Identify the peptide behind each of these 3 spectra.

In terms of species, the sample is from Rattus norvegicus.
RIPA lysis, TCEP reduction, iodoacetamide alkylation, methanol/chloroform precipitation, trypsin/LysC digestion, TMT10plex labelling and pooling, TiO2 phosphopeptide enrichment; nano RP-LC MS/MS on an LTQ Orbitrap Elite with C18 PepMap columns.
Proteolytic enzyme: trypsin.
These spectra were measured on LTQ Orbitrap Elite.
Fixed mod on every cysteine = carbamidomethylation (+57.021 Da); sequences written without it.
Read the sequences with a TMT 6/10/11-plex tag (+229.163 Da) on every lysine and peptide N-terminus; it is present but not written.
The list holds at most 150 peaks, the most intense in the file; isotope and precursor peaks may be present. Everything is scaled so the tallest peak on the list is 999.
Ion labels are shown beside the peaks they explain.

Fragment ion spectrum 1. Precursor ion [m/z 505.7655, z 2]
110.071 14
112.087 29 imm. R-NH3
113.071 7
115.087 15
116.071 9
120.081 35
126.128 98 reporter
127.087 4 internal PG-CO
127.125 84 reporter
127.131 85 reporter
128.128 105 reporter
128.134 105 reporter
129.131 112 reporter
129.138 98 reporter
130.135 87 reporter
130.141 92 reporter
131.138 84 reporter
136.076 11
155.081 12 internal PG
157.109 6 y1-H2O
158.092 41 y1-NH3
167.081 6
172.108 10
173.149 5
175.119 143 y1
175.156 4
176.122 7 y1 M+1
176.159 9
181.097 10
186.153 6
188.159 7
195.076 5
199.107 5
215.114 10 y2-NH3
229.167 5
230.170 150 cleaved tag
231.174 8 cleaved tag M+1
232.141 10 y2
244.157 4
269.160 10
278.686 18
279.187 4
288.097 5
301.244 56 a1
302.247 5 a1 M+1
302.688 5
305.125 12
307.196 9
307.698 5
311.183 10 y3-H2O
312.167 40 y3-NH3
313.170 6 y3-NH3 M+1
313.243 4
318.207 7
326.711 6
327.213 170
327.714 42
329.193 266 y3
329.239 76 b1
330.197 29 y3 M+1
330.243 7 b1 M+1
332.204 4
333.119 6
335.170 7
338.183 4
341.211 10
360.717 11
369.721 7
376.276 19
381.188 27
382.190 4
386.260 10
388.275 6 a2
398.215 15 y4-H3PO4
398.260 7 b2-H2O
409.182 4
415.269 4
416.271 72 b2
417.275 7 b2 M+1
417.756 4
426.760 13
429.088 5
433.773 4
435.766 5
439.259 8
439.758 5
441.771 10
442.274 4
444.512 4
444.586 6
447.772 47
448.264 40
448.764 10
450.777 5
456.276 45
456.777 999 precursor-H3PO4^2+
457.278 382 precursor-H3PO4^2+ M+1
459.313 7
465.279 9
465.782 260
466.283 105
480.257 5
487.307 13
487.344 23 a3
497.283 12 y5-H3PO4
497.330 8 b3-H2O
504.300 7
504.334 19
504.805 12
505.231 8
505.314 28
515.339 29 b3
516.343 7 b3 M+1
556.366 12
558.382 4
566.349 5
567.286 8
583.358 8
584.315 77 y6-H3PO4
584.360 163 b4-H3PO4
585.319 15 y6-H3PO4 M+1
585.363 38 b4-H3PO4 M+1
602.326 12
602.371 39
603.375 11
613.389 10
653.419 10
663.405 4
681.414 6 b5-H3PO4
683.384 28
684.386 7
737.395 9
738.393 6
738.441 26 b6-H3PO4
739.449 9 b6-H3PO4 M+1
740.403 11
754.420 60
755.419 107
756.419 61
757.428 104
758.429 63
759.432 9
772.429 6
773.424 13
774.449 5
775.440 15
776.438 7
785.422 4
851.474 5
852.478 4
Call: VSVS(+79.97)PGR (99%)

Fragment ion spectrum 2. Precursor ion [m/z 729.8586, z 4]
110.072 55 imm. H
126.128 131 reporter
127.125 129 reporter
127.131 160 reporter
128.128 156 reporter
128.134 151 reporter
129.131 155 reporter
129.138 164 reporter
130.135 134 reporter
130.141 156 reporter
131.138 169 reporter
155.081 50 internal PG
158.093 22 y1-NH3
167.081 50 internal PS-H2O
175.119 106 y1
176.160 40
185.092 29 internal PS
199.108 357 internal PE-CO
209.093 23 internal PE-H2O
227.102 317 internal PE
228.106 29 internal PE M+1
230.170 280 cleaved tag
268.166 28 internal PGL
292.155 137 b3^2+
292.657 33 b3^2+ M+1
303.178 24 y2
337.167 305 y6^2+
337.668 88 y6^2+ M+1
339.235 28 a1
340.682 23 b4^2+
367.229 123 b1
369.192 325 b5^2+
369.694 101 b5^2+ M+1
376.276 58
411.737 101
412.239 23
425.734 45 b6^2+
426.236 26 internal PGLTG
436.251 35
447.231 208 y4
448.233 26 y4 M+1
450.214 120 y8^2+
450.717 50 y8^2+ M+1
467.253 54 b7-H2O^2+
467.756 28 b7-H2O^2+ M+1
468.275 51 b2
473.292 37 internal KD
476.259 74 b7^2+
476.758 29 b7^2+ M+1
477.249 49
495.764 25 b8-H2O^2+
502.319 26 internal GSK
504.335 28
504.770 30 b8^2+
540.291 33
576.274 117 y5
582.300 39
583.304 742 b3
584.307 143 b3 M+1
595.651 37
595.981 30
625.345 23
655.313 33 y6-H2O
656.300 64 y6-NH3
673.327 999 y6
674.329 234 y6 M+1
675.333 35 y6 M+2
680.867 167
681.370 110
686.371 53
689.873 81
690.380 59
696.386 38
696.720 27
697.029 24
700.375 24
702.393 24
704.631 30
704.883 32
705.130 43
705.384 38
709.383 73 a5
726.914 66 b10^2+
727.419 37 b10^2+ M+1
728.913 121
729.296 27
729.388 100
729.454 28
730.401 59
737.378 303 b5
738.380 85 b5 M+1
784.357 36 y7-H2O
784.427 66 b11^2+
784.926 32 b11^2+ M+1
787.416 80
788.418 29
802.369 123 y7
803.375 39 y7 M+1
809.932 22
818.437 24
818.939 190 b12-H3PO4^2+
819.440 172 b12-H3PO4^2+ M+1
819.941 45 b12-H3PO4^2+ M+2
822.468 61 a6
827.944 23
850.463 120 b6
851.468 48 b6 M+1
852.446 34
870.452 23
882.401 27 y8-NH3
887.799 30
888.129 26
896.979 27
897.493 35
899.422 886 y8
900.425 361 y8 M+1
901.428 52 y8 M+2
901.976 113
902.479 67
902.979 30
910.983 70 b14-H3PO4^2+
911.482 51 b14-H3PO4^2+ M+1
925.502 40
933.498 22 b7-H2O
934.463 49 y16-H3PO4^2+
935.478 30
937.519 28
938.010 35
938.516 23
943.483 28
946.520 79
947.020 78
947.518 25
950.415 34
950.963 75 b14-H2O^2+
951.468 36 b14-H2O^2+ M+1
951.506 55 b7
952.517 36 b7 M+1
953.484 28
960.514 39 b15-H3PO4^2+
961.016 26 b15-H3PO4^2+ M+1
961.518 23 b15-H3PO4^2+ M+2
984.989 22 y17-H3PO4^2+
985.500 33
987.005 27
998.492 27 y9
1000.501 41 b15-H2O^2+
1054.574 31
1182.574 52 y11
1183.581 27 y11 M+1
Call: HTDPGLTGSKDS(+79.97)PSVPEPEGSQR (99%)

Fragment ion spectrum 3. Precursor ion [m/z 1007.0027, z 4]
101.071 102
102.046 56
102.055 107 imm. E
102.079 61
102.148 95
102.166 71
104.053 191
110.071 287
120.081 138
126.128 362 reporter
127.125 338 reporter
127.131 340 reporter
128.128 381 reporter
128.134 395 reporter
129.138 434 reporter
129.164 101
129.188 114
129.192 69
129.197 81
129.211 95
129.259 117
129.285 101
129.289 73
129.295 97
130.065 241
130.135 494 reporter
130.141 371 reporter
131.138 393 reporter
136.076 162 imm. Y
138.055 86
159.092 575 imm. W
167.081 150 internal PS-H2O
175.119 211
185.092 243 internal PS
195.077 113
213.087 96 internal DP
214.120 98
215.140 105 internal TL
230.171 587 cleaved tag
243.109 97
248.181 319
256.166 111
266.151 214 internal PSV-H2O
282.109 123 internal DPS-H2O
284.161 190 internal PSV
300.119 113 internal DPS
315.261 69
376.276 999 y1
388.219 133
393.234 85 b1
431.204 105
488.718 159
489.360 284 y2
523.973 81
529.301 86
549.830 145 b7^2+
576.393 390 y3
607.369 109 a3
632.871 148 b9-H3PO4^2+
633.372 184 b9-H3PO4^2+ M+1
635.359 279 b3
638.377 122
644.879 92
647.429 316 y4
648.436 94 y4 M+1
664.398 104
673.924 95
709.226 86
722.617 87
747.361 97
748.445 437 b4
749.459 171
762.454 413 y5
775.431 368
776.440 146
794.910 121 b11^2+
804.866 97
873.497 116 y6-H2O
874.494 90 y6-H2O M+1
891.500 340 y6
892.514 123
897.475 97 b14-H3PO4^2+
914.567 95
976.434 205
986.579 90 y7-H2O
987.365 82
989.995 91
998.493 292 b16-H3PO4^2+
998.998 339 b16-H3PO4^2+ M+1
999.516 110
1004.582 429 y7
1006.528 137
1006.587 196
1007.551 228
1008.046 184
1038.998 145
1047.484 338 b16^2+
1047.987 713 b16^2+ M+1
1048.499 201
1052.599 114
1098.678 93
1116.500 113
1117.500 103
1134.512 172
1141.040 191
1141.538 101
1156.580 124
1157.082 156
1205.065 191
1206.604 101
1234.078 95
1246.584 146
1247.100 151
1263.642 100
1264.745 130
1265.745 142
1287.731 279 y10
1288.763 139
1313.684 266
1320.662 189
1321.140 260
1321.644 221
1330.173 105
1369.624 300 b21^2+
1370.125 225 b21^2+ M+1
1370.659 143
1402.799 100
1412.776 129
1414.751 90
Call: YLELPPRPS(+79.97)PESSESDWETLDPSVLEDASLK (95%)